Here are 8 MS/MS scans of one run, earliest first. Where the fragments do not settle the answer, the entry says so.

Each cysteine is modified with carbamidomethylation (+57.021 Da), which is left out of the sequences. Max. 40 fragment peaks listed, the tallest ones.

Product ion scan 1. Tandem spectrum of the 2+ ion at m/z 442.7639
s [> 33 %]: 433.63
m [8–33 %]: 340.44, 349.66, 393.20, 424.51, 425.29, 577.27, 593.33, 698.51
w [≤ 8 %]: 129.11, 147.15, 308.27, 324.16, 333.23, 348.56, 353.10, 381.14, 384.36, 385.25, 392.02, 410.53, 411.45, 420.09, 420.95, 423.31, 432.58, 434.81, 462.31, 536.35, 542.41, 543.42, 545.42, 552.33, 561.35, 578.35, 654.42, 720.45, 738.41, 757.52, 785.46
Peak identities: none made
Matches: no reliable match
Neutral mass: 883.513 Da

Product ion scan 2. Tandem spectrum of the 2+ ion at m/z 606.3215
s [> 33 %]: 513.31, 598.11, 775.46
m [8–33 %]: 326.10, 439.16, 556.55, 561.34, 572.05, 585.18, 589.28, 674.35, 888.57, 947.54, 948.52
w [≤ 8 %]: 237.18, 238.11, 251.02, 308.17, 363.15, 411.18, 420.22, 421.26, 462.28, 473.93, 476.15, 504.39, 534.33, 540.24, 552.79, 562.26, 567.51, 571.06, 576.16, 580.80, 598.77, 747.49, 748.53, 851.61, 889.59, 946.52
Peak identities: none made
Matches: unassigned
Neutral mass: 1210.628 Da

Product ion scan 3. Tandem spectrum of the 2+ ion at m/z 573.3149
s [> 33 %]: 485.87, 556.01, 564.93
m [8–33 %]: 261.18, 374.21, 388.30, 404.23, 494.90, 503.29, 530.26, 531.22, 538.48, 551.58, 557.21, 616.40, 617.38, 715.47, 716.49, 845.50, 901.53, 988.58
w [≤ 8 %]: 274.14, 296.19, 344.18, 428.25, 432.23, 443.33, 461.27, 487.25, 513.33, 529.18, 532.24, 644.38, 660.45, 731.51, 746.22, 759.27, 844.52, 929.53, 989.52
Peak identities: none made
Matches: unidentified
Neutral mass: 1144.615 Da

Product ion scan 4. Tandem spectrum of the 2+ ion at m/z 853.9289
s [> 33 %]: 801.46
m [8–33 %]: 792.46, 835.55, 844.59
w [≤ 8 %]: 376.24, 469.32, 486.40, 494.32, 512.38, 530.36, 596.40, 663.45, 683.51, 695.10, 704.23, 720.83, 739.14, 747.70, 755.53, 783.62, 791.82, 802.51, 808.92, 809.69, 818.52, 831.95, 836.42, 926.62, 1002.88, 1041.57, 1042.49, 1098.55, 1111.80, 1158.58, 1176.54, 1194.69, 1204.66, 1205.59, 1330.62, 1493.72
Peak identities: none made
Matches: no confident match
Neutral mass: 1705.843 Da

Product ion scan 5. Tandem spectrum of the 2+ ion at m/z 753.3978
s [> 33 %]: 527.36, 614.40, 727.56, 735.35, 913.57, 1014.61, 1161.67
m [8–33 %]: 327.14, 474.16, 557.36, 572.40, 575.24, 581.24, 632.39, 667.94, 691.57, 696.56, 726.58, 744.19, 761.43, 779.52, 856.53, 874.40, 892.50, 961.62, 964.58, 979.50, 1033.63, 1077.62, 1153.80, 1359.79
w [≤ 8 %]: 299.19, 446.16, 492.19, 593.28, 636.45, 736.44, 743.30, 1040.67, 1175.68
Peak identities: none made
Matches: unidentified
Neutral mass: 1504.781 Da

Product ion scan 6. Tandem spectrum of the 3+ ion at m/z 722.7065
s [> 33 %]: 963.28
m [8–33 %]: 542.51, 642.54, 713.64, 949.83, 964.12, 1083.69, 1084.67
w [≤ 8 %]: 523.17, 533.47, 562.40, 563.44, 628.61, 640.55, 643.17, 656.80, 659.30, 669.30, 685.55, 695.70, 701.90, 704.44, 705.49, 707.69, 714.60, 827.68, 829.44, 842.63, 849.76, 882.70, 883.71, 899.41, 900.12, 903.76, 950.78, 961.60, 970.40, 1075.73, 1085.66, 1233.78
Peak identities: y10(2+) or b9(2+) (542.51), y5 (628.61), b6-18 (640.55), y17(3+) (642.54), b13(2+) (713.64), y7 (842.63), y17(2+) (963.28), y10 or b9 (1083.69)
Matches:
- IKPGDFYYVPSGTLHALCK, 85%
Chemical formula: C101H152N24O27S; Theoretical neutral mass: 2165.0979 Da; Precursor error: -0.1 ppm; Explained intensity: 54%; Neutral mass: 2165.098 Da

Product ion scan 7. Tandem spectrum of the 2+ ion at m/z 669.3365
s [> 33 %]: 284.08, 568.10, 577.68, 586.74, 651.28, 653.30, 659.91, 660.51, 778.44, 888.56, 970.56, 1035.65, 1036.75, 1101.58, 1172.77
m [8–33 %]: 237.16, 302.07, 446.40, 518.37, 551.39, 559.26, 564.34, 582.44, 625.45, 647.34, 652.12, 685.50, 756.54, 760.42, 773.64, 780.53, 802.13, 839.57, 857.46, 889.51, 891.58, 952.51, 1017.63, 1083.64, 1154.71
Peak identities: none made
Matches: none found
Neutral mass: 1336.658 Da

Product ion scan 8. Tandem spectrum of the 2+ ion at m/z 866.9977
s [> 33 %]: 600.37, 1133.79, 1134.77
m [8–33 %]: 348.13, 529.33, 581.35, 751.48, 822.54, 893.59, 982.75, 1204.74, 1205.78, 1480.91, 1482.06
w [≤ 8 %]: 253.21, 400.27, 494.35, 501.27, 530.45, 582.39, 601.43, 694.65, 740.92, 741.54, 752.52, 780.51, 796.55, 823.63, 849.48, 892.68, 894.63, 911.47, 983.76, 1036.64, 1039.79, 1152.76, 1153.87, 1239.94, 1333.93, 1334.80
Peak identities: none made
Matches: not identified
Neutral mass: 1731.981 Da

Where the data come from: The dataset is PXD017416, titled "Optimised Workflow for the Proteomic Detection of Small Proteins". The sample under study is from Bacillus subtilis subsp. subtilis str. 168. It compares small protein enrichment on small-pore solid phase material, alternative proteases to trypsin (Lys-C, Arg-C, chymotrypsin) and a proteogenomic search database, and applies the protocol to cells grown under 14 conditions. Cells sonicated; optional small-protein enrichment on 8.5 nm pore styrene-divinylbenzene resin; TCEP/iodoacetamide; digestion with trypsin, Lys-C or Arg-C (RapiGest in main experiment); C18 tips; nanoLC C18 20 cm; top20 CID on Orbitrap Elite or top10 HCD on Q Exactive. Recorded for this sample: strain: 168 trp+; material: cells; extract: trypsin digest; method: LTQ Orbitrap Elite, CID. Enzyme: trypsin. Which fragmentation method? CID. Low-resolution MS/MS; allow 0.5 m/z on fragment masses.